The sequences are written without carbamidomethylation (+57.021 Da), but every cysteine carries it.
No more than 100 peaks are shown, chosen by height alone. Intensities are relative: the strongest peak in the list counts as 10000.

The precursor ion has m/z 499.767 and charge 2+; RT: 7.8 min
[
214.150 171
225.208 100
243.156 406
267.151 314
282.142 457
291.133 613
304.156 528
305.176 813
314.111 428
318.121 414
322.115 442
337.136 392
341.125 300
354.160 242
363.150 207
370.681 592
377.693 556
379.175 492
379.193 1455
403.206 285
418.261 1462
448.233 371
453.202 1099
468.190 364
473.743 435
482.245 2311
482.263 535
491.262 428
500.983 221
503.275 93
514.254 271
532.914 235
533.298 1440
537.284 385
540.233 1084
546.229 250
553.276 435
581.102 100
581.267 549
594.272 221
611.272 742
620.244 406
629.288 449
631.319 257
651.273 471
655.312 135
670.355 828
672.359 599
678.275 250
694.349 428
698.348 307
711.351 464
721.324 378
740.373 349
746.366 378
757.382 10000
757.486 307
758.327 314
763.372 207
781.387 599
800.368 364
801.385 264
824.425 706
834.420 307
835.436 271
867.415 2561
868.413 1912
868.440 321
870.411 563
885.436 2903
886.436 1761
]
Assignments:
305.176,y3
418.261,y4
533.298,y5
267.151,y5 2+
670.355,y6
757.382,y7
379.193,y7 2+
885.436,y8
581.267,b5
291.133,b5 2+
694.349,b6
781.387,b7
370.681,y7-NH3 2+
867.415,y8-H2O
448.233,b4-H2O
763.372,b7-H2O
834.420,b8-H2O
491.262,prec-NH3 2+
868.413,y8-H2O isotope
886.436,y8 isotope
Top candidate: IQSHDISAK
Confidence: confident, 99%
Other contenders: none found
Modifications: none
Elemental formula: C42H71N13O15
Theoretical neutral mass: 997.5193 Da
Taxon: Flavobacterium johnsoniae
Precursor neutral mass: 997.519 Da

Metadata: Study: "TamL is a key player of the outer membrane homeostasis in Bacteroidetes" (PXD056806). The sample material stems from Flavobacterium johnsoniae. Sample conditions: medium: CYE medium. Proteins were subjected to digestion with trypsin. Instrument = timsTOF Pro.